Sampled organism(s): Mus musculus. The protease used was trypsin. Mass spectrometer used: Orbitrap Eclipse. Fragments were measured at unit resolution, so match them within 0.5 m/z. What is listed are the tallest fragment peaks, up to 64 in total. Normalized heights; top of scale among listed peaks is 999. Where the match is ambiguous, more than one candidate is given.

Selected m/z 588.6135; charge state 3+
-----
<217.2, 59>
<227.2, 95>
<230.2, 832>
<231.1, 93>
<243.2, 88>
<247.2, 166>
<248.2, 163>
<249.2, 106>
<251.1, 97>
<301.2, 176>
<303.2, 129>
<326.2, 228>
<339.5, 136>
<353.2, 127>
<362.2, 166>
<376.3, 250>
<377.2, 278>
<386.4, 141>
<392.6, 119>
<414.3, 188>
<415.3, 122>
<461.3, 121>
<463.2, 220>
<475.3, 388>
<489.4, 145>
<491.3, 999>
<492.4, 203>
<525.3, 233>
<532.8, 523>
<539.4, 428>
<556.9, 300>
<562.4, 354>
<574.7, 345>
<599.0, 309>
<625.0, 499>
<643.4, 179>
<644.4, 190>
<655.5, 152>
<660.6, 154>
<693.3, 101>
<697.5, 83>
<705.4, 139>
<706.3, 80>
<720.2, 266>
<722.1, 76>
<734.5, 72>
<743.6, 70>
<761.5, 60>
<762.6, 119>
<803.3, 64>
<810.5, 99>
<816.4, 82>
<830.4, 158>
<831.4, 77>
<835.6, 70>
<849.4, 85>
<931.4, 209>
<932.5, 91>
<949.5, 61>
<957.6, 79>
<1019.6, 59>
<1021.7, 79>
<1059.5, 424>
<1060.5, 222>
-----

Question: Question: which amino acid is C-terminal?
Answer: Residue: cysteine (C).

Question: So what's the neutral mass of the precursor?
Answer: Subtract 1.00728 from the m/z and multiply the result by 3: 1762.819 Da.

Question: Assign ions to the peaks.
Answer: y2 326.2 | y5 705.4 | y5++ 353.2 | y8++ 539.4 | b1 377.2 | b2 491.3 | b5 816.4 | b6 931.4 | b7 1059.5 | b8++ 599.0 | b9++ 655.5 | b10++ 720.2 | a2 463.2 | a3 562.4 | b2 iso1 492.4 | y5 iso1 706.3 | b6 iso1 932.5 | b7 iso1 1060.5

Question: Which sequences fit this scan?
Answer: (tmt)-FNVPEDQHLEFC(cam)
Certainty: 99%
Next best: none

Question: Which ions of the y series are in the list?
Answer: y2, y5 and y8.

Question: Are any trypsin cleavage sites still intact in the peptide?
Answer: None present.